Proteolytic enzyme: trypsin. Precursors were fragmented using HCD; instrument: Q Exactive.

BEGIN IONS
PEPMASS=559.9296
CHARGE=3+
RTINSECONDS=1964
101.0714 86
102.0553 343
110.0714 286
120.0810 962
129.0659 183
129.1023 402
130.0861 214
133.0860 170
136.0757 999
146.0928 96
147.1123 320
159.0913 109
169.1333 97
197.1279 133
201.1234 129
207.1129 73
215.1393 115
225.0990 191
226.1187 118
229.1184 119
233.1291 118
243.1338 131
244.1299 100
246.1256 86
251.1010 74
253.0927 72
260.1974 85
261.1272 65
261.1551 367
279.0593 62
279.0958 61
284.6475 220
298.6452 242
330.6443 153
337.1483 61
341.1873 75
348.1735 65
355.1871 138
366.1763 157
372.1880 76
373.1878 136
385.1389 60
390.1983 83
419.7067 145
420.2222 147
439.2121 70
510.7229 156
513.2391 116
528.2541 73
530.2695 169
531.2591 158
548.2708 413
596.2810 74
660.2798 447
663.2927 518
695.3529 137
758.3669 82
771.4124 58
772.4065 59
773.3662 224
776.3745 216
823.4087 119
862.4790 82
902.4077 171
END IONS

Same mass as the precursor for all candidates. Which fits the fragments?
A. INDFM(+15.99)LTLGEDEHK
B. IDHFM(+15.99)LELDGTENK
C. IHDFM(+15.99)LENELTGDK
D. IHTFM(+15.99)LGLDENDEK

Candidate B, IDHFM(+15.99)LELDGTENK.

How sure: 0.99
Labelled peaks: 102.0553 imm E | 110.0714 imm H | 120.0810 imm F | 129.1023 y1-H2O+ | 130.0861 y1-NH3+ | 147.1123 y1+ | 201.1234 a2+ | 215.1393 internal LE-CO | 225.0990 internal DH-CO | 229.1184 b2+ | 233.1291 internal M(+15.99)L-CO | 243.1338 internal LE | 244.1299 y2-NH3+ | 246.1256 y4++ | 253.0927 internal DH | 261.1272 internal M(+15.99)L | 261.1551 y2+ | 330.6443 b5++ | 366.1763 b3+ | 372.1880 y3-H2O+ | 390.1983 y3+ | 513.2391 b4+ | 548.2708 y5+ | 596.2810 b5-CH4SO+ | 660.2798 b5+ | 663.2927 y6+ | 758.3669 y7-H2O+ | 773.3662 b6+ | 776.3745 y7+ | 902.4077 b7+